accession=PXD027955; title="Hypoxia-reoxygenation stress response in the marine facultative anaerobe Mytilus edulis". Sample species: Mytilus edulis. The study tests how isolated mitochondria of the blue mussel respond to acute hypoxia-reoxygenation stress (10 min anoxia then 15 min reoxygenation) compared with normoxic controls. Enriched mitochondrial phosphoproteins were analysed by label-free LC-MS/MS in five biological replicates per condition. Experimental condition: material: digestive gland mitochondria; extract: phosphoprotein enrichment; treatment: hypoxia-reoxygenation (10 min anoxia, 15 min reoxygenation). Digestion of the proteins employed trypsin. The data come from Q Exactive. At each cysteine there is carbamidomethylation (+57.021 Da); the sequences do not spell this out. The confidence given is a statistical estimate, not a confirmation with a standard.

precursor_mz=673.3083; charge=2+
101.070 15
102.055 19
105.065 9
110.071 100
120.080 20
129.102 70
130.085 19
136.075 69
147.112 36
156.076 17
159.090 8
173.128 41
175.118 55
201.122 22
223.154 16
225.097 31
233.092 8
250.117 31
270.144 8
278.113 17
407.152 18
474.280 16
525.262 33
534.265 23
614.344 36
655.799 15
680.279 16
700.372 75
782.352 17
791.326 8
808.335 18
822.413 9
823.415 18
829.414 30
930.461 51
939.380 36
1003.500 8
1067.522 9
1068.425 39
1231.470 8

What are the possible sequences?
YDHTEPEIWR
ID confidence: high, 90%
Close rivals: n/a

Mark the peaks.
175.12,y1+
474.28,y3+
700.37,y5+
829.41,y6+
930.46,y7+
1067.52,y8+
534.27,y8++
525.26,y8-H2O++
102.06,imm. E
110.07,imm. H
136.08,imm. Y
159.09,imm. W

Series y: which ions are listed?
y1, y3, y5, y6, y7 and y8.